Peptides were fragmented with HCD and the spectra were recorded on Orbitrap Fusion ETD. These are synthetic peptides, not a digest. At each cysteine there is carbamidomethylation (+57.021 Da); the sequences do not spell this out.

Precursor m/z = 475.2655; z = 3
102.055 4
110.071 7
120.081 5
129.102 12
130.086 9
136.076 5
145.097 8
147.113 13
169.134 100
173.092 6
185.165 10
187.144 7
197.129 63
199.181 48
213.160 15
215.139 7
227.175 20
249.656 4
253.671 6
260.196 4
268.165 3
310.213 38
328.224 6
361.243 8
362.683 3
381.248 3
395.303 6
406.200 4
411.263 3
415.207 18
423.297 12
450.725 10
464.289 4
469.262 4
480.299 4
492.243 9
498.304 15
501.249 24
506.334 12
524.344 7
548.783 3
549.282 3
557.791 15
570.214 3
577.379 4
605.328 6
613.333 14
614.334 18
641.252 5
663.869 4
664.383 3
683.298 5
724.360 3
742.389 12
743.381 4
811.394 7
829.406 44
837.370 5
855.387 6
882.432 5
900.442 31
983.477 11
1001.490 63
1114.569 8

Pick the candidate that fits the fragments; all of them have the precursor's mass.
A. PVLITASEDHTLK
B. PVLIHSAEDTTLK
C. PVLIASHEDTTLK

Answer: A

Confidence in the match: 99%
Marked peaks: y1 at 147.11, y2 at 260.20, y3 at 361.24, y4 at 498.30, y4++ at 249.66, y5 at 613.33, y7 at 829.41, y7++ at 415.21, y8 at 900.44, y8++ at 450.73, y9 at 1001.49, y9++ at 501.25, y10 at 1114.57, y10++ at 557.79, y11++ at 614.33, y12++ at 663.87, b2 at 197.13, b3 at 310.21, b4 at 423.30, b5 at 524.34, y1-H2O at 129.10, y1-NH3 at 130.09, y4-H2O at 480.30, y6-H2O at 724.36, y6-H2O++ at 362.68, y7-H2O at 811.39, y7-H2O++ at 406.20, y8-H2O at 882.43, y9-H2O at 983.48, y9-H2O++ at 492.24, y10-H2O++ at 548.78, y10-NH3++ at 549.28, y11-H2O++ at 605.33, b5-H2O at 506.33, a2 at 169.13, a4 at 395.30, prec-H2O+++ at 469.26, internal TA-CO at 145.10, internal TA at 173.09, internal VL-CO at 185.17, internal IT-CO at 187.14, internal LI-CO at 199.18, internal VL at 213.16, internal IT at 215.14, internal LI at 227.18, internal LIT at 328.22, immonium E at 102.06, immonium H at 110.07